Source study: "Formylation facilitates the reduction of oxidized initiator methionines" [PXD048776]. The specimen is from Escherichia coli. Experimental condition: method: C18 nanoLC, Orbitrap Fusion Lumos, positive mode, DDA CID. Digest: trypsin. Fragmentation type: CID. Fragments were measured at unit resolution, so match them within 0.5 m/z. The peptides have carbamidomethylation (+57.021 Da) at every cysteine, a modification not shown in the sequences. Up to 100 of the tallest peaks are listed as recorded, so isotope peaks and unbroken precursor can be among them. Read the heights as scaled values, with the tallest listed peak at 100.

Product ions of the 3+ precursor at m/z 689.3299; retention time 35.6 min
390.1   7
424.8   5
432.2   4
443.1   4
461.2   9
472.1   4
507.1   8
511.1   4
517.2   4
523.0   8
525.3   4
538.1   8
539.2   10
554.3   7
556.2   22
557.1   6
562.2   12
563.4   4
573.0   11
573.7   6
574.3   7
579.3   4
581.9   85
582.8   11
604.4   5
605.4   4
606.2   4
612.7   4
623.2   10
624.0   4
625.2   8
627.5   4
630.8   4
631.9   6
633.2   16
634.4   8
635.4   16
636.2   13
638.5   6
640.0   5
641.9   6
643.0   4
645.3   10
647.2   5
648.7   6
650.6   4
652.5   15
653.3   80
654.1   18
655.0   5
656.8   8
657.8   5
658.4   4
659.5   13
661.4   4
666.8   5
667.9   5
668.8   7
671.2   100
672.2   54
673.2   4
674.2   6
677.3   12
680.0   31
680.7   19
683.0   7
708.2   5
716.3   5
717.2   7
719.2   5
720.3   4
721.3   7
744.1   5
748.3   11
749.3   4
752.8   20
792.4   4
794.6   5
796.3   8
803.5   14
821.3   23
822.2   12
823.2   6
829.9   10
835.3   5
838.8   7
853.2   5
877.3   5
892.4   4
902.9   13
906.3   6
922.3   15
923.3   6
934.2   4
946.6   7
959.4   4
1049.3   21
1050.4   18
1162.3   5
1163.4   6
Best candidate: AANHQIIGSSQM[Dioxidation]YATAQSR [0.90]
PTMs: dioxidation on M12
Molecular formula: C84H136N28O31S
Mass error: +1.5 ppm
Matched intensity: 13%
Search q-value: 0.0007
Source protein: UPF0339 protein YegP (yegP, Q8X7I0)
Location: 72-90
Species: Escherichia coli
Precursor neutral mass: 2064.968 Da
Residues whose order the peaks leave open: A1-I7, G8-S9, S10-Q11, S18-R19
Peak labels:
y3	390.1
y4	461.2
y5	562.2
y6	633.2
y6+i	634.4
b7	748.3
b7+i	749.3
b14^2	752.8
y7	796.3
b15^2	803.5
b16-H2O^2	829.9
b9	892.4
b17^2	902.9
y8	959.4